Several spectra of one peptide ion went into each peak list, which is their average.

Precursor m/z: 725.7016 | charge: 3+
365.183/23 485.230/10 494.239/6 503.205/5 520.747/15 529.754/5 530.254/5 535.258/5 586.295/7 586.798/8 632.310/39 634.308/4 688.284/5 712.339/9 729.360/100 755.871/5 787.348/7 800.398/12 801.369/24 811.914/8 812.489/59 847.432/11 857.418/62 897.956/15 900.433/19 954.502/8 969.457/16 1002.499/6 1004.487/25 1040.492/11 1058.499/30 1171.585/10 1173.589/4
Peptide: IPFEENAVSALFGAPPGTAMR (90%)
Molecular formula: C98H151N25O29S
Bonds covered: 9 of 20
Assignments: 365.183 y7²⁺, 503.205 int. PFEE, 535.258 y5, 586.295 y12-NH3²⁺, 586.798 y12-NH3²⁺ 13C, 632.310 y6, 688.284 int. PFEENA, 729.360 y7, 800.398 y8, 801.369 b7, 857.418 y9, 900.433 b8, 969.457 b9-H2O, 1004.487 y10, 1040.492 b10-H2O, 1058.499 b10, 1171.585 b11

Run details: Sample source (organism): Zea mays. The spectra were recorded with CID fragmentation.